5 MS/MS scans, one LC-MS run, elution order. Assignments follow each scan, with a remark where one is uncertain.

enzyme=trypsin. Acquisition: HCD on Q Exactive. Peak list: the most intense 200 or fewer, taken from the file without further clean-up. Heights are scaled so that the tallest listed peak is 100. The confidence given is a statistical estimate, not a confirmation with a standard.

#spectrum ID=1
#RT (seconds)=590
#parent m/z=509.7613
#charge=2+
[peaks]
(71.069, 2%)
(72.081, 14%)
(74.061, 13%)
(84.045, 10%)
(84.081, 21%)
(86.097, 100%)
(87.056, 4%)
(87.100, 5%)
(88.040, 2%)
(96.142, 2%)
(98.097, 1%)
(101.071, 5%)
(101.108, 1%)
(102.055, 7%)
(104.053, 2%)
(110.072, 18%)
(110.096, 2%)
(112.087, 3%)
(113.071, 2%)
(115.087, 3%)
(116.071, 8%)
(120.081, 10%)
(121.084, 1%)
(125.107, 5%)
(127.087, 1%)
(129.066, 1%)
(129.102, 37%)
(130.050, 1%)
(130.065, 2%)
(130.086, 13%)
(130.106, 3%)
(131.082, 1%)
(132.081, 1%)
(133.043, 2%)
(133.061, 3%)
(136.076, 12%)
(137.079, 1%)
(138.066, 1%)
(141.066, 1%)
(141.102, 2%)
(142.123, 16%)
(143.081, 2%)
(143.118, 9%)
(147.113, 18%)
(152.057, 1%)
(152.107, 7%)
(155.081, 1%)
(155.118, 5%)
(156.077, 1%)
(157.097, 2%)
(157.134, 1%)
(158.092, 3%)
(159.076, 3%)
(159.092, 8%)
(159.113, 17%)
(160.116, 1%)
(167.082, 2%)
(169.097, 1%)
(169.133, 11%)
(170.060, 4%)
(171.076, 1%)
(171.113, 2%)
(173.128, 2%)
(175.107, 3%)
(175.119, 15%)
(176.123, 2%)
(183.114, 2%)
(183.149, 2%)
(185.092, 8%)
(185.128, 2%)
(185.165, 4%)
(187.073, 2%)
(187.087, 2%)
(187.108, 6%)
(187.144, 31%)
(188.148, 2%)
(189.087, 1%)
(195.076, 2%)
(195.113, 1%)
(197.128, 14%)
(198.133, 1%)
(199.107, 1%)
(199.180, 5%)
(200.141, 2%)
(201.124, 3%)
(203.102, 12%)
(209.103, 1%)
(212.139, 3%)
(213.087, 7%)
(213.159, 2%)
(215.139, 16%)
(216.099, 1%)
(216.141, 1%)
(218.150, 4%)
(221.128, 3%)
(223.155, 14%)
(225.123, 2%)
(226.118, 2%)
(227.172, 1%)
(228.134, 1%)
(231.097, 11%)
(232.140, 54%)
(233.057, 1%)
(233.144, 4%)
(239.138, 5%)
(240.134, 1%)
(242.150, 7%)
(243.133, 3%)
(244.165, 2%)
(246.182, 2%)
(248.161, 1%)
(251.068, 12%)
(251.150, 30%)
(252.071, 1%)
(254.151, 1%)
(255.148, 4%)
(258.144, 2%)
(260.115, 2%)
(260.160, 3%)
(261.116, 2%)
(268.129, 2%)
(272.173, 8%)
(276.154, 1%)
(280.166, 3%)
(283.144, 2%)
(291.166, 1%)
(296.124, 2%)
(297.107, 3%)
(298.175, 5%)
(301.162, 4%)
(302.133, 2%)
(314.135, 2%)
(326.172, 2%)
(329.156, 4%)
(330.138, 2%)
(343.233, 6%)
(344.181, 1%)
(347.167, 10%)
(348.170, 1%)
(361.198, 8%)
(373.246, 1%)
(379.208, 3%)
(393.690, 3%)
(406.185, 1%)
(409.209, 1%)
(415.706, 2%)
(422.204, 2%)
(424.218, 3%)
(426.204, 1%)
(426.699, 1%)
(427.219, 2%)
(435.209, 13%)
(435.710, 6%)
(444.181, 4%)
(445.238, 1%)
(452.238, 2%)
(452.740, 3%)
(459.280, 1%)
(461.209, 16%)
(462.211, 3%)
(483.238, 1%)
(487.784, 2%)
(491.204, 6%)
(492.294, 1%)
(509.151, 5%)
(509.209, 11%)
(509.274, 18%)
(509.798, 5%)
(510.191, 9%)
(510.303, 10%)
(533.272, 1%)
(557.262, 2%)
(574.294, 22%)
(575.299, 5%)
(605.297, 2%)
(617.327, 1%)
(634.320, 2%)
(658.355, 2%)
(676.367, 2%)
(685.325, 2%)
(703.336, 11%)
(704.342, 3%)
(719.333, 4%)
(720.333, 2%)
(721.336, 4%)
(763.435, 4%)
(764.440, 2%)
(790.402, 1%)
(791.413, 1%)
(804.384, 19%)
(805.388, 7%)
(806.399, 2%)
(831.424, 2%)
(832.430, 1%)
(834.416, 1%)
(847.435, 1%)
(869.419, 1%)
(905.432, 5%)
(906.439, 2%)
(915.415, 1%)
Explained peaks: y1 at 175.12, y2 at 232.14, y3 at 347.17, y4 at 461.21, y5 at 574.29, y6 at 703.34, y7 at 804.38, y8 at 905.43, b2 at 215.14, y1-NH3 at 158.09, y3-H2O at 329.16, y3-NH3 at 330.14, y4-NH3 at 444.18, y5-NH3 at 557.26, y6-H2O at 685.33, y7-H2O++ at 393.69, b2-H2O at 197.13, b3-H2O at 298.18, b4-H2O at 427.22, a2 at 187.14, internal-TEL-H2O at 326.17, internal-TEL at 344.18, immonium T at 74.06, immonium E-H2O at 84.05, immonium L/I at 86.10, immonium N at 87.06, immonium E at 102.06, immonium R-NH3 at 112.09, immonium L/I M+1 at 87.10, y1 M+1 at 176.12, a2 M+1 at 188.15, b2-H2O M+1 at 198.13, b2 M+1 at 216.14, y2 M+1 at 233.14, y3 M+1 at 348.17, y4 M+1 at 462.21, y5 M+1 at 575.30, y6 M+1 at 704.34, y7 M+1 at 805.39, y8 M+1 at 906.44
Ranking: {"LTTELNN(deam)GR": 0.99}
Formula: C41H71N13O17

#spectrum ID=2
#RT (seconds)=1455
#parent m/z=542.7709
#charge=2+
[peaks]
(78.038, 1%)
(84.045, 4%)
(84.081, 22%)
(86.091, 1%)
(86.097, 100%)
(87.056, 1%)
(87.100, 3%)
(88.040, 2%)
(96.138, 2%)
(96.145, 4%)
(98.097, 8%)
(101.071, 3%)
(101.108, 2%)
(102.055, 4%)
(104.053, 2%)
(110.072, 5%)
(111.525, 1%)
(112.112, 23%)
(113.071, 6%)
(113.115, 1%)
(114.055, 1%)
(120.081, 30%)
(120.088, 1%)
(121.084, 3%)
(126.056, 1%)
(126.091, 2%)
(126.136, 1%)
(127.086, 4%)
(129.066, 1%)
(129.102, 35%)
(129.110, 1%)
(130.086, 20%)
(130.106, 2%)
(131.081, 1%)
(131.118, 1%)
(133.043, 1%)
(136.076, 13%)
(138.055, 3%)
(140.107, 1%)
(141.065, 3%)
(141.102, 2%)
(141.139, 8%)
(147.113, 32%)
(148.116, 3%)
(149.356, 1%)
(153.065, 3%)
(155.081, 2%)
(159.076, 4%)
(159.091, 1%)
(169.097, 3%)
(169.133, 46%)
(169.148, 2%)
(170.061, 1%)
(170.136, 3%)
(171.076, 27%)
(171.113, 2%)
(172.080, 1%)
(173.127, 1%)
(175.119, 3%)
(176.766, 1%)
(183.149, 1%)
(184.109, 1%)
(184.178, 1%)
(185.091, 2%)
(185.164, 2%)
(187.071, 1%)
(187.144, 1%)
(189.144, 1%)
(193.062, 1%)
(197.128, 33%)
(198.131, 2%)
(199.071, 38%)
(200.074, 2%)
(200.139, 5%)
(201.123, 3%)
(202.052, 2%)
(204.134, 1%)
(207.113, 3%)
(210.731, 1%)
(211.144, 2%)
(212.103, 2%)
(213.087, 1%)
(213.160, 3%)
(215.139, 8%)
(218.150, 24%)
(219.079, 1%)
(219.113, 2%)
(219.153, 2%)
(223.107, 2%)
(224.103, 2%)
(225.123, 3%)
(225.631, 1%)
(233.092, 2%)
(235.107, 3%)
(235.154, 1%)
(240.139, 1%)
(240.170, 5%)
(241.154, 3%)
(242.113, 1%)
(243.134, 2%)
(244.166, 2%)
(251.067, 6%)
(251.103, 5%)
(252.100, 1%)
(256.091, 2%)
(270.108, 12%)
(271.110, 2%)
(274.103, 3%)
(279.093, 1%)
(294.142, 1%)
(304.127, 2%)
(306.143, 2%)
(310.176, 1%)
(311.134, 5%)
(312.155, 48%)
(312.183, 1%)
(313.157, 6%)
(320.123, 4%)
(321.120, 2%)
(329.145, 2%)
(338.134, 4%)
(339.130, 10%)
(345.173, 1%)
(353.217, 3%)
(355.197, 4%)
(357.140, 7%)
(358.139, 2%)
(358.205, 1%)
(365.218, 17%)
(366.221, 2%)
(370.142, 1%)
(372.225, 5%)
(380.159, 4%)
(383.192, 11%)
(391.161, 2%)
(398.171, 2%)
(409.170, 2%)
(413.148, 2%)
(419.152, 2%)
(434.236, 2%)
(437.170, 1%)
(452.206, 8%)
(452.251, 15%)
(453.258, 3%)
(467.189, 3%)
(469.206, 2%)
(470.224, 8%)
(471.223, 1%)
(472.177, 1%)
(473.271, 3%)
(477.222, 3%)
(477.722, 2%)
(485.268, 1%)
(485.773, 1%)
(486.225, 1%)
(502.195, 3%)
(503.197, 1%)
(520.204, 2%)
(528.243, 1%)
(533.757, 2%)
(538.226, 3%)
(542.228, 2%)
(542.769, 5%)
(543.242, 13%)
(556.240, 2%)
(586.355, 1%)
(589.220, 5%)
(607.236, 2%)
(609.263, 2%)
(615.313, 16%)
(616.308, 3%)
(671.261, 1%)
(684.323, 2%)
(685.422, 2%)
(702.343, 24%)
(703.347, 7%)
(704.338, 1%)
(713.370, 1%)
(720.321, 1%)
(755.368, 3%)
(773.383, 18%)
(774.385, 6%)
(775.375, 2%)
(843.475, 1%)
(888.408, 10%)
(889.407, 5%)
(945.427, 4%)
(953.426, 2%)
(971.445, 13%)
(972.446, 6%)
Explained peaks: y1 at 147.11, y2 at 218.15, y3 at 365.22, y4 at 452.25, y5 at 615.31, y6 at 702.34, y7 at 773.38, y8 at 888.41, y9 at 945.43, b1 at 140.11, b2 at 197.13, b3 at 312.16, b4 at 383.19, b5 at 470.22, b7 at 720.32, y1-H2O at 129.10, y1-NH3 at 130.09, y2-H2O at 200.14, y2-NH3 at 201.12, y4-H2O at 434.24, y7-H2O at 755.37, b3-H2O at 294.14, a1 at 112.11, a2 at 169.13, a4 at 355.20, precursor++ at 542.77, internal-AS-CO at 131.08, internal-AS-H2O at 141.07, internal-AS at 159.08, internal-DA at 187.07, internal-SF-CO at 207.11, internal-FA at 219.11, internal-SY-CO at 223.11, internal-SY-H2O at 233.09, internal-SF at 235.11, internal-SY at 251.10, internal-DAS-H2O at 256.09, internal-DAS at 274.10, internal-SFA at 306.14, internal-SYS-H2O at 320.12, internal-SYS at 338.13, internal-YSF-H2O at 380.16, internal-YSF at 398.17, internal-ASYS at 409.17, internal-YSFA at 469.21, immonium K-NH3 at 84.08, immonium L/I at 86.10, immonium D at 88.04, immonium K at 101.11, immonium F at 120.08, immonium Y at 136.08, immonium L/I M+1 at 87.10, a1 M+1 at 113.12, immonium F M+1 at 121.08, y1-H2O M+1 at 130.11, y1 M+1 at 148.12, a2 M+1 at 170.14, b2 M+1 at 198.13, y2 M+1 at 219.15, b3 M+1 at 313.16, y3 M+1 at 366.22, y4 M+1 at 453.26, y6 M+1 at 703.35, y7 M+1 at 774.39, y8 M+1 at 889.41
Ranking: {"(+26)-LGDASYSFAK": 0.85}

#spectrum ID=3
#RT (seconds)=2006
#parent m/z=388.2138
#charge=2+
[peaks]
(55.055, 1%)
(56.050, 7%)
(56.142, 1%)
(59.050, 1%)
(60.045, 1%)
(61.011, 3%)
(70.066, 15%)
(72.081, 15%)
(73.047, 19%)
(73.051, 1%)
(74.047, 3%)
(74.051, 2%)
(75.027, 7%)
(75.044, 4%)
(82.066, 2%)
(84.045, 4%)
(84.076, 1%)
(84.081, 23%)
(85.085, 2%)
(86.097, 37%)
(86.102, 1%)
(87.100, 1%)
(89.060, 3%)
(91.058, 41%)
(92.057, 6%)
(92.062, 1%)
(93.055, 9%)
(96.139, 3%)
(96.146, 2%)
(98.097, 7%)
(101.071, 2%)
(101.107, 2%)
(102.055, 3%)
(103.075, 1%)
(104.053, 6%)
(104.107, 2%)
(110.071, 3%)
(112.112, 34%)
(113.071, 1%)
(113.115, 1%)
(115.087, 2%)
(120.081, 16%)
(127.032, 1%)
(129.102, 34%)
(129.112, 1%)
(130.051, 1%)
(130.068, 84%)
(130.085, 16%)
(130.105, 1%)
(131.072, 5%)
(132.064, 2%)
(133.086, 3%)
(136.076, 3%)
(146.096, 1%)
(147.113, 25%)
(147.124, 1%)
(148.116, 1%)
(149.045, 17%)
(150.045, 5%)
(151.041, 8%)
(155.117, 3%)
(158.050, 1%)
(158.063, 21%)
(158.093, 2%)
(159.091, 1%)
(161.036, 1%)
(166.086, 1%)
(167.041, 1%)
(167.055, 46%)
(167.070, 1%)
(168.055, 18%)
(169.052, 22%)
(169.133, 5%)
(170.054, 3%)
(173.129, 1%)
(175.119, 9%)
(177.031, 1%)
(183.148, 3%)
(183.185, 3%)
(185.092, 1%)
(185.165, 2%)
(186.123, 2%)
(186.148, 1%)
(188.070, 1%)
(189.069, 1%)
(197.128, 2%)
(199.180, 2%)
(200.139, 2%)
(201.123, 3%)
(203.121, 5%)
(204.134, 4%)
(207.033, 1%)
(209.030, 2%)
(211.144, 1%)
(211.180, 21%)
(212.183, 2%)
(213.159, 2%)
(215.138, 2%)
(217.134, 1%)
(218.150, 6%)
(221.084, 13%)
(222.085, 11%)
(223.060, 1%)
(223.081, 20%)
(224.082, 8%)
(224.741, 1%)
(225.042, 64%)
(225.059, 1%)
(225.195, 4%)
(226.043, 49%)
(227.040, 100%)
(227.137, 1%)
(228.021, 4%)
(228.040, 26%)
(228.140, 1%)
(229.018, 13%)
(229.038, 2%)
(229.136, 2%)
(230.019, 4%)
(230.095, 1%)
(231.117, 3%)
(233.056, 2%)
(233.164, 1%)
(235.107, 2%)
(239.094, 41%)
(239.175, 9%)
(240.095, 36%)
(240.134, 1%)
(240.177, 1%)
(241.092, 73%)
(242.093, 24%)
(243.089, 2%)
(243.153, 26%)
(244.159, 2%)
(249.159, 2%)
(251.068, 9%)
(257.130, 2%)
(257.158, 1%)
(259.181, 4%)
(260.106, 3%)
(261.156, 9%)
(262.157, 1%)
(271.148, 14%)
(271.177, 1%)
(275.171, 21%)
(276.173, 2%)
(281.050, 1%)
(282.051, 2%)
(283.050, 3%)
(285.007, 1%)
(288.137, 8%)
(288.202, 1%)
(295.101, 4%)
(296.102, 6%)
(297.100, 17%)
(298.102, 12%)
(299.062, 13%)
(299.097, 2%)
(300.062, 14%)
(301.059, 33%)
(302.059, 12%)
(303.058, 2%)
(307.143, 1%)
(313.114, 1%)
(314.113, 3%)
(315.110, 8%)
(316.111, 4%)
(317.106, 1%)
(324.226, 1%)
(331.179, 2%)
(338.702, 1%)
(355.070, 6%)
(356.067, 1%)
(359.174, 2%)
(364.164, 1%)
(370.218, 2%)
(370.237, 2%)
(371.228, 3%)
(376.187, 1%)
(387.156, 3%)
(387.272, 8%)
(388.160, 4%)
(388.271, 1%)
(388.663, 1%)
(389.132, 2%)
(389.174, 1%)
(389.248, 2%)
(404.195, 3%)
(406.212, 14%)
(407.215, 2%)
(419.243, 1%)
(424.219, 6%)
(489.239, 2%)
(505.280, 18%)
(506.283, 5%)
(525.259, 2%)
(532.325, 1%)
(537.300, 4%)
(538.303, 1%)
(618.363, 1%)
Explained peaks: y1 at 147.11, y2 at 218.15, y3 at 275.17, y4 at 406.21, y5 at 505.28, y6 at 618.36, b1 at 158.06, b2 at 271.15, b3 at 370.22, y1-H2O at 129.10, y1-NH3 at 130.09, y2-H2O at 200.14, y2-NH3 at 201.12, y3-H2O at 257.16, a1 at 130.07, a2 at 243.15, internal-MGA at 260.11, internal-VMG at 288.14, internal-VMGA at 359.17, immonium V at 72.08, immonium K-NH3 at 84.08, immonium L/I at 86.10, immonium K at 101.11, immonium M at 104.05, immonium K-NH3 M+1 at 85.09, immonium L/I M+1 at 87.10, a1 M+1 at 131.07, y1 M+1 at 148.12, a2 M+1 at 244.16, y3 M+1 at 276.17, y4 M+1 at 407.22, y5 M+1 at 506.28
Ranking: {"(+26)-MIVMGAK": 0.75}

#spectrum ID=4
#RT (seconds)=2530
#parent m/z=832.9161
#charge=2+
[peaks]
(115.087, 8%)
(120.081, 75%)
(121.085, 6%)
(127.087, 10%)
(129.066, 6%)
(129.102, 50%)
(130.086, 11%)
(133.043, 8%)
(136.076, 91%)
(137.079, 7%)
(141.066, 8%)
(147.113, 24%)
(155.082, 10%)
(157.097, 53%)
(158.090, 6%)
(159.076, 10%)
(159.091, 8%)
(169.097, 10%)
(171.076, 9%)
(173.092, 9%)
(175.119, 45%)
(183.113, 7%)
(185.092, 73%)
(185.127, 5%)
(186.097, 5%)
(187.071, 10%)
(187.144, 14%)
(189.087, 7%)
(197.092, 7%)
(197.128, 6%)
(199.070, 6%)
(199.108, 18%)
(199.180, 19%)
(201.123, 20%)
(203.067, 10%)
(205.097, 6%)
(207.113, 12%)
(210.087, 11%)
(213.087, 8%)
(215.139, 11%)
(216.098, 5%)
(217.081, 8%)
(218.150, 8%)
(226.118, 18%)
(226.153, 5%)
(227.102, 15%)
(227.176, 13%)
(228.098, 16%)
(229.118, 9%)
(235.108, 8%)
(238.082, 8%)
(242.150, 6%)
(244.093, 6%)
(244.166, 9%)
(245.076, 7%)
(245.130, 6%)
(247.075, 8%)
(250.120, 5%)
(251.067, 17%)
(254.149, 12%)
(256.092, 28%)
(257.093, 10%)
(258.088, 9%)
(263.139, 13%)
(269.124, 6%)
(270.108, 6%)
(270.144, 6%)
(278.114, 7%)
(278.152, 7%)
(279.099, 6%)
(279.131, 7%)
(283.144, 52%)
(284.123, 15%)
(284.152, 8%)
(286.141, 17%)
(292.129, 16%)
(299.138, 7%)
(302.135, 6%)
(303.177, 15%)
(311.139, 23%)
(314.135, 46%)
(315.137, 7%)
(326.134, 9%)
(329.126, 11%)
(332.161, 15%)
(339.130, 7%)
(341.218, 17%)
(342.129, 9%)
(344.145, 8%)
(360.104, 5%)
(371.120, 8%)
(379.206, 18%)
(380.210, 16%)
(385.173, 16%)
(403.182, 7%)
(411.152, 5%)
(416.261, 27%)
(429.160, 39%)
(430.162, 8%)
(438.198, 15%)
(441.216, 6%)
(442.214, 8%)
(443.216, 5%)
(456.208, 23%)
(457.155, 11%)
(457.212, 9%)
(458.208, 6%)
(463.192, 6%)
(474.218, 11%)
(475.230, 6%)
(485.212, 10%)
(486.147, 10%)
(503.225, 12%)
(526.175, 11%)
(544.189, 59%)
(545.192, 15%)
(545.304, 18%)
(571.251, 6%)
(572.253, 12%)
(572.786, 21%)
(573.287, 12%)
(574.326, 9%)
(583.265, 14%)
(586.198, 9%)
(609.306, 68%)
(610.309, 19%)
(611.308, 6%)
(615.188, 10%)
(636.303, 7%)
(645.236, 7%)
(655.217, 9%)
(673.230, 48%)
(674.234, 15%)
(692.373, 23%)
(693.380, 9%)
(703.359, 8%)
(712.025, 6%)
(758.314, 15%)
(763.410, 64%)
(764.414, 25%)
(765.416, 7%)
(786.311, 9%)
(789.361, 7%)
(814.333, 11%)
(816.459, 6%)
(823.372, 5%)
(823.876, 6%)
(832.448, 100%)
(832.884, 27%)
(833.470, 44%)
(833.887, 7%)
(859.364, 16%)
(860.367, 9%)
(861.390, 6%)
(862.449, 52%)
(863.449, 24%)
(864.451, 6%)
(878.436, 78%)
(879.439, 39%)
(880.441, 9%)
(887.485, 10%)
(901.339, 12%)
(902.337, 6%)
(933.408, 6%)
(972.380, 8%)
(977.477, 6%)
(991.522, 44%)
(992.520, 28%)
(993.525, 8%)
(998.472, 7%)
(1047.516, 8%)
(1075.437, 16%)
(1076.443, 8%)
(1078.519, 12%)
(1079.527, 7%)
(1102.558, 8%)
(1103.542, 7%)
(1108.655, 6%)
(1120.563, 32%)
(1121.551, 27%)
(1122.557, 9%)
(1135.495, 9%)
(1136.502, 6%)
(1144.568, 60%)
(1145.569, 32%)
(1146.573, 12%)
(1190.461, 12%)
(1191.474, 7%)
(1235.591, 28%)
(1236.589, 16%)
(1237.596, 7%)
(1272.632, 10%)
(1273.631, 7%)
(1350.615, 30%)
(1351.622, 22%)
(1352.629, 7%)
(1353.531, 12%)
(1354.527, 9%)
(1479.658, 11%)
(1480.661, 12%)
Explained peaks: y1 at 147.11, y2 at 278.15, y3 at 441.22, y5 at 609.31, y8 at 862.45, y9 at 977.48, y10 at 1078.52, b2 at 203.07, b3 at 302.14, b4 at 403.18, b5 at 474.22, y1-H2O at 129.10, y1-NH3 at 130.09, b3-H2O at 284.12, b4-H2O at 385.17, b5-H2O at 456.21, immonium Y at 136.08, immonium Y M+1 at 137.08, b5-H2O M+1 at 457.21, y5 M+1 at 610.31, y5 M+2 at 611.31, y8 M+1 at 863.45, y8 M+2 at 864.45, y10 M+1 at 1079.53
Ranking: {"DSVTAITDPGVPAYMK": 0.90}
Formula: C73H117N17O25S
Specificity: one end was not made by the enzyme

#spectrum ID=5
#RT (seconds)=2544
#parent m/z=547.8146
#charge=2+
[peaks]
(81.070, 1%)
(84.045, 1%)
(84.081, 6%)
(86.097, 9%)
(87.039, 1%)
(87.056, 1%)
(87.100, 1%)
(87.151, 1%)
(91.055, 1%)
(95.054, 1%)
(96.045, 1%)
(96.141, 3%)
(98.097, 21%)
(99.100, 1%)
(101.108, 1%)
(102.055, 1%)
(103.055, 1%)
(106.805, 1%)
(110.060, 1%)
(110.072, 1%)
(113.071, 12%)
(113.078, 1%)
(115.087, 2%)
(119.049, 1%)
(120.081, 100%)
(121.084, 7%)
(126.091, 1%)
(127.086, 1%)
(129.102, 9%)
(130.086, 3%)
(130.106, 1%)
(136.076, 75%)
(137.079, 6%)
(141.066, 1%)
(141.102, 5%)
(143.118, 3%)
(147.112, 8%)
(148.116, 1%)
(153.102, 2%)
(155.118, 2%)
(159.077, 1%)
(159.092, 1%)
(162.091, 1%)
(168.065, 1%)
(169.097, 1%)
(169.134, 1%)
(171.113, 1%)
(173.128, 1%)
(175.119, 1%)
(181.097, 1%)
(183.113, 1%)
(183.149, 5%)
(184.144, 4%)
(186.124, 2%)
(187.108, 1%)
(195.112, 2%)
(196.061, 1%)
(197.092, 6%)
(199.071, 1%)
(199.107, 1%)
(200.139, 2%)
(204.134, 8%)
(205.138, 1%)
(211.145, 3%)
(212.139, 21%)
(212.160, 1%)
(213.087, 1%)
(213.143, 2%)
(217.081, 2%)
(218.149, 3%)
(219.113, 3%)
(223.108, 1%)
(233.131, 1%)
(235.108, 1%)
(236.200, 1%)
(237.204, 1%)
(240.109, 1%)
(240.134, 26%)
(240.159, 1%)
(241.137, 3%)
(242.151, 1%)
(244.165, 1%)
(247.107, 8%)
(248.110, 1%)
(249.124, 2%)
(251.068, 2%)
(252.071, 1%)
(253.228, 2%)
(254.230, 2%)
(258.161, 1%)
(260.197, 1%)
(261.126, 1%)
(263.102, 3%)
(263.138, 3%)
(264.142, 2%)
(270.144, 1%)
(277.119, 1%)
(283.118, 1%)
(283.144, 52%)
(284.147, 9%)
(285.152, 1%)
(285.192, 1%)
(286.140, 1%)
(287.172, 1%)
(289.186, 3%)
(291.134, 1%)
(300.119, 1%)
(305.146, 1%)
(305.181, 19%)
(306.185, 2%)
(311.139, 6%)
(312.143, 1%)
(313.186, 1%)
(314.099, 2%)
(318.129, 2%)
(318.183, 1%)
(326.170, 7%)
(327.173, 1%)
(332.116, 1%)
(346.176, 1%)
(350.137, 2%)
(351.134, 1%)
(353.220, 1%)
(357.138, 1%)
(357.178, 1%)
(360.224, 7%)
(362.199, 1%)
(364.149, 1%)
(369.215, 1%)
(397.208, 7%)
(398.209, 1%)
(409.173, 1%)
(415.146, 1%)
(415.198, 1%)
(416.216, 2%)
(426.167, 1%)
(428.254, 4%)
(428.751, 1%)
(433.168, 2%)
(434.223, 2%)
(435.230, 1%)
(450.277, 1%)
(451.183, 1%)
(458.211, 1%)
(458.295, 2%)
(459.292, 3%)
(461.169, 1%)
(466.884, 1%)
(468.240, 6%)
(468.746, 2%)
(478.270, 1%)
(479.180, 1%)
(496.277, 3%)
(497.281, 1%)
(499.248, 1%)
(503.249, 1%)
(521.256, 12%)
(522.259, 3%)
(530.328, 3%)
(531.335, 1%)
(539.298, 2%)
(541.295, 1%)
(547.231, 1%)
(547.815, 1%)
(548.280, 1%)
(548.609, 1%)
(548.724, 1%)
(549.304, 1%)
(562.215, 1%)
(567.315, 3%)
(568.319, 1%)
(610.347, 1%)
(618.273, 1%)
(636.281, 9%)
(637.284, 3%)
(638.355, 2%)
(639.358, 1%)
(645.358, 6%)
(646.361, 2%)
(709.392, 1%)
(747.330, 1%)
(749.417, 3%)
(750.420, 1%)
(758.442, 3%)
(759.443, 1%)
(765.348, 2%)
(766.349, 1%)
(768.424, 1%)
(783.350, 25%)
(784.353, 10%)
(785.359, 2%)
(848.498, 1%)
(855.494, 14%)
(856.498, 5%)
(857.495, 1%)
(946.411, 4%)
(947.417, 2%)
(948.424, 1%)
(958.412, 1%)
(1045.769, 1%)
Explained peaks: y1 at 147.11, y2 at 218.15, y3 at 289.19, y4 at 360.22, y5 at 459.29, y6 at 530.33, y7 at 645.36, y8 at 758.44, y9 at 855.49, y9++ at 428.25, b1 at 126.09, b2 at 240.13, y1-H2O at 129.10, y1-NH3 at 130.09, y2-H2O at 200.14, b2-NH3 at 223.11, a1 at 98.10, a2 at 212.14, precursor-NH3++ at 539.30, precursor++ at 547.82, internal-AVA at 242.15, internal-DAV at 286.14, internal-AVAA at 313.19, internal-PLD at 326.17, internal-DAVA at 357.18, internal-PLDA at 397.21, internal-PLDAV at 496.28, internal-PLDAVA at 567.32, immonium K-NH3 at 84.08, immonium L/I at 86.10, immonium N at 87.06, immonium K at 101.11, immonium L/I M+1 at 87.10, a1 M+1 at 99.10, y1-H2O M+1 at 130.11, y1 M+1 at 148.12, a2 M+1 at 213.14, b2 M+1 at 241.14, internal-PLD M+1 at 327.17, internal-PLDA M+1 at 398.21, internal-PLDAV M+1 at 497.28, y6 M+1 at 531.34, internal-PLDAVA M+1 at 568.32, y7 M+1 at 646.36, y8 M+1 at 759.44, y9 M+1 at 856.50, y9 M+2 at 857.50
Ranking: {"(+26)-VNPLDAVAAAK": 0.90}